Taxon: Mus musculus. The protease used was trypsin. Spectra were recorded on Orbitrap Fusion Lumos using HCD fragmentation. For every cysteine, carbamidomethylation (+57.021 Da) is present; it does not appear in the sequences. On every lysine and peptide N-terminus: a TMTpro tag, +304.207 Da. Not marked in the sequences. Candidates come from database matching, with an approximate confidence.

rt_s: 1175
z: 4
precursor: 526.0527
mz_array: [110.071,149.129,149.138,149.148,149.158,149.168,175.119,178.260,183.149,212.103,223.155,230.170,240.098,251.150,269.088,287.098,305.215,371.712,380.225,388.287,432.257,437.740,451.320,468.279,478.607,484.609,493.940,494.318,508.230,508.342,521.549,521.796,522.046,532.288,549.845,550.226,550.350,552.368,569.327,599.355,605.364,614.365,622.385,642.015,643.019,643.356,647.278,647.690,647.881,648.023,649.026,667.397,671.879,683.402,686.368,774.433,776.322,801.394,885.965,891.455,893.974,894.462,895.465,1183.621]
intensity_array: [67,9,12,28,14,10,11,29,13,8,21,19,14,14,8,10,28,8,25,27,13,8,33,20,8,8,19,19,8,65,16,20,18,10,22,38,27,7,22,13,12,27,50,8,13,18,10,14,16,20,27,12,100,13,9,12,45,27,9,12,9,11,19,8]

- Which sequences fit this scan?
  YTPKEDHNGK
Confidence: secure, 99%
Runners-up: none

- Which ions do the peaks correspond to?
  imm(H) = 110.071, tag ion = 305.215, y4-NH3++ = 371.712, y4++ = 380.225, y5++ = 437.740, y1+ = 451.320, b1+ = 468.279, b7+++ = 493.940, y2+ = 508.342, prec-H2O++++ = 521.549, prec-NH3++++ = 521.796, prec-NH3++++ 13C = 522.046, b4++ = 549.845, b4++ 13C = 550.350, b2+ = 569.327, y3-NH3+ = 605.364, b5++ = 614.365, y3+ = 622.385, b6++ = 671.879, PKED internal = 774.433

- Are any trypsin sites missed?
  The sequence shows 1: after K4.

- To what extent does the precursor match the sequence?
  Calc. m/z 526.0519, error +1.5 ppm.